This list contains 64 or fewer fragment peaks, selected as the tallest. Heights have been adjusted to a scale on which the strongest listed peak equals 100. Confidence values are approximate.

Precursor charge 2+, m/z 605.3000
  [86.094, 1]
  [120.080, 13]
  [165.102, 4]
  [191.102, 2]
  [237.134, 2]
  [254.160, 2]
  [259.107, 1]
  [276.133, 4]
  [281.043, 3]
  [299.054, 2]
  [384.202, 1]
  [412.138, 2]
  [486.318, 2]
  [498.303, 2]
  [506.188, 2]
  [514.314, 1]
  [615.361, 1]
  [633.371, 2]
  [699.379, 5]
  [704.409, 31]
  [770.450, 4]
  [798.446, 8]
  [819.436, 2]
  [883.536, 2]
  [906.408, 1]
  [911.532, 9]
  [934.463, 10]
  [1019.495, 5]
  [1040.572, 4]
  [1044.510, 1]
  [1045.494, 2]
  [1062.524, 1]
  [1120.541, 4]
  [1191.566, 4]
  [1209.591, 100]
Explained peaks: 191.102 [y2] | 704.409 [y6] | 819.436 [y7] | 934.463 [y8] | 1062.524 [y9] | 276.133 [b2] | 506.188 [b4] | 906.408 [b7] | 1019.495 [b8] | 1120.541 [b9] | 1044.510 [y9-H2O] | 1045.494 [y9-NH3] | 259.107 [b2-NH3] | 1209.591 [parent] | 514.314 [int PRFL] | 615.361 [int PRFLT] | 86.094 [imm L/I] | 120.080 [imm F]
Proposed sequence: FQDDPRFLTA
Probability correct: 99%
Mods: none; Molecular formula: C55H80N14O17; Intensity explained: 77%; Backbone bonds with an ion: 7 of 9; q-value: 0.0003; Measured neutral mass: 1208.585 Da; Order not shown by the fragments: P5-F7

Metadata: The sample was obtained from Homo sapiens. Conditions of this sample: run type: fraction series; strain: SK-N-MC expressing HLA-A*02:01; material: cells; health: Ewing sarcoma; treatment: untreated; extract: HLA class I peptides (bb7.2 immunoprecipitation); fraction: 1. A protease was not used on the sample before the peptides were measured. Spectra from Orbitrap Fusion.